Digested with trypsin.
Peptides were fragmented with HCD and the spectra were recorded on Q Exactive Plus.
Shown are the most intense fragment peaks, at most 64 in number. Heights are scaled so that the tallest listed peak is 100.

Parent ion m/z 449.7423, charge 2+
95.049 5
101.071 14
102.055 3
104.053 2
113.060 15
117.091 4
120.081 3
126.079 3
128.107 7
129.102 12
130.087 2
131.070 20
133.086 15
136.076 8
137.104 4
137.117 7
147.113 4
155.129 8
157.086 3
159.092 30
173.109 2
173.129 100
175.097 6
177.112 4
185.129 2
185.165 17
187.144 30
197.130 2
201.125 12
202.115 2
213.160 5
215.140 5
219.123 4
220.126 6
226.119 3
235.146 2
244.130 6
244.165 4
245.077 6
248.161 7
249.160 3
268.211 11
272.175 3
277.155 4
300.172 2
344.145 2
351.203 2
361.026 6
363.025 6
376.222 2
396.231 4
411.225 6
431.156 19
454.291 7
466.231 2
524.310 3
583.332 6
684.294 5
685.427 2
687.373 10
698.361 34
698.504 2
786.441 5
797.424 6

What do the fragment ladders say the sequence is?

Precursor: m/z 449.7423; charge: 2+; neutral mass: 897.470 Da.

y series, C-terminal end first, starting from the mass of water plus a proton (19.018):
y1 155.129: +136.111 = K(+8.01)
y2 268.211: +113.082 = L/I
y3 454.291: +186.080 = W
y4 583.332: +129.041 = E
y5 698.361: +115.029 = D
y6 797.424: +99.063 = V
From the last y ion to the whole peptide (MH+): 101.05 = T

The peptide comes out as TVDEWIK[+8.0142], calculated mass 897.469 Da. The masses do not tell L from I, so that choice is not read from the ladders.

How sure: 99%
Peak identities:
- 102.06: immonium E
- 137.12: y1-H2O
- 155.13: y1
- 159.09: immonium W
- 173.13: a2
- 201.13: b2
- 268.21: y2
- 344.15: internal VDE
- 431.16: internal DEW
- 454.29: y3
- 583.33: y4
- 698.36: y5
- 797.42: y6